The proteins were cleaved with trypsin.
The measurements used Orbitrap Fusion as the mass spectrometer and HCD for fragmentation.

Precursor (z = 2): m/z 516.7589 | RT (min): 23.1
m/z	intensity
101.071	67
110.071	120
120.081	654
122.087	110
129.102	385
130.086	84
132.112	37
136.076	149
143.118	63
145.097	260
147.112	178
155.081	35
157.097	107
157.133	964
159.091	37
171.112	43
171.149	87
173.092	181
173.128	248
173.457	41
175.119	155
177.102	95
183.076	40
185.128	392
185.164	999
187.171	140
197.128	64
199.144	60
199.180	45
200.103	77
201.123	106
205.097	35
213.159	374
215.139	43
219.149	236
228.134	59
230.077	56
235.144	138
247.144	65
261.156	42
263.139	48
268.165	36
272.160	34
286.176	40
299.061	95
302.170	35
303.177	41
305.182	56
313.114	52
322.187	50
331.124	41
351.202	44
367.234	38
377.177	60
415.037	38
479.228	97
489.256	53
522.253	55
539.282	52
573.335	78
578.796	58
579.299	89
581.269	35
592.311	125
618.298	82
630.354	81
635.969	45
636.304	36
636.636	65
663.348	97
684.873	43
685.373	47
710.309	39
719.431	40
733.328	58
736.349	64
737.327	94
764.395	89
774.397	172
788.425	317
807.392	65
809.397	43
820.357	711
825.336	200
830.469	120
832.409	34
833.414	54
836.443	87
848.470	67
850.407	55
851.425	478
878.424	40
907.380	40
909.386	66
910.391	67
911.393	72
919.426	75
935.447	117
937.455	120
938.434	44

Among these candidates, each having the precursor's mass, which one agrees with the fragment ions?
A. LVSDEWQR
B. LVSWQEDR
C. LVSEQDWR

Final answer: A, LVSDEWQR.

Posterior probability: 0.99
Fragment ions: 101.071 Imm-Q, 159.091 Imm-W, 175.119 y1, 185.164 a2, 213.159 b2, 303.177 y2, 489.256 y3, 618.298 y4, 733.328 y5, 820.357 y6, 919.426 y7